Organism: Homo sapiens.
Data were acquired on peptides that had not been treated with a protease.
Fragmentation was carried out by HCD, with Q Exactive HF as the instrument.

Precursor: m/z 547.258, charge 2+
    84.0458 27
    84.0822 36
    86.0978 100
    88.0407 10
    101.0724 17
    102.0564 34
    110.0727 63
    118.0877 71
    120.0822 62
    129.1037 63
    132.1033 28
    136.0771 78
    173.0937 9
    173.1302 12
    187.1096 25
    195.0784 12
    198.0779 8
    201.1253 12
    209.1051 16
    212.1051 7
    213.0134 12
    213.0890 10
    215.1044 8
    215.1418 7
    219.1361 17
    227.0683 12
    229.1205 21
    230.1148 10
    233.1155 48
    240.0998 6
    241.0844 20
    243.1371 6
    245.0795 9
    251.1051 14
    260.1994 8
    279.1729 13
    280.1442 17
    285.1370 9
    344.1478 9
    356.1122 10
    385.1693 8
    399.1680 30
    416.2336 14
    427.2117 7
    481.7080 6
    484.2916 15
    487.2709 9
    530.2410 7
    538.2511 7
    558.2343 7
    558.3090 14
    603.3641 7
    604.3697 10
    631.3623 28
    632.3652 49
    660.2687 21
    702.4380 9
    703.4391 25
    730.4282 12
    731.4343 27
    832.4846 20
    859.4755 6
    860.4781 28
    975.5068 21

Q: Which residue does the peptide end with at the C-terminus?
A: Leucine or isoleucine, written L/I.

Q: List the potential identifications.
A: QEDYAAHFL
Conf.: confident

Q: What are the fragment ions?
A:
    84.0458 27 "imm(E-18)"
    84.0822 36 "?"
    86.0978 100 "imm(L/I)"
    88.0407 10 "imm(D)"
    101.0724 17 "a1"
    102.0564 34 "imm(E)"
    110.0727 63 "imm(H)"
    118.0877 71 "?"
    120.0822 62 "imm(F)"
    129.1037 63 "?"
    132.1033 28 "y1"
    136.0771 78 "imm(Y)"
    173.0937 9 "?"
    173.1302 12 "?"
    187.1096 25 "?"
    195.0784 12 "?"
    198.0779 8 "?"
    201.1253 12 "?"
    209.1051 16 "?"
    212.1051 7 "?"
    213.0134 12 "?"
    213.0890 10 "?"
    215.1044 8 "?"
    215.1418 7 "?"
    219.1361 17 "?"
    227.0683 12 "?"
    229.1205 21 "?"
    230.1148 10 "a2"
    233.1155 48 "?"
    240.0998 6 "b2-18"
    241.0844 20 "b2-17"
    243.1371 6 "?"
    245.0795 9 "?"
    251.1051 14 "?"
    260.1994 8 "?"
    279.1729 13 "y2"
    280.1442 17 "internal AAH"
    285.1370 9 "?"
    344.1478 9 "?"
    356.1122 10 "b3-17"
    385.1693 8 "?"
    399.1680 30 "b7-18^2"
    416.2336 14 "y3"
    427.2117 7 "internal AAHF"
    481.7080 6 "b8^2"
    484.2916 15 "?"
    487.2709 9 "y4"
    530.2410 7 "?"
    538.2511 7 "parent-18^2"
    558.2343 7 "?"
    558.3090 14 "y5"
    603.3641 7 "?"
    604.3697 10 "?"
    631.3623 28 "?"
    632.3652 49 "?"
    660.2687 21 "b6-18"
    702.4380 9 "?"
    703.4391 25 "?"
    730.4282 12 "?"
    731.4343 27 "?"
    832.4846 20 "?"
    859.4755 6 "?"
    860.4781 28 "?"
    975.5068 21 "?"

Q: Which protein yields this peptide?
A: Nucleotidyltransferase MB21D2 (MB21D2, Q8IYB1), residues 350 to 358.

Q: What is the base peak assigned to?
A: The ion at m/z 86.0978 is imm(L/I), corresponding to the immonium ion of leucine or isoleucine.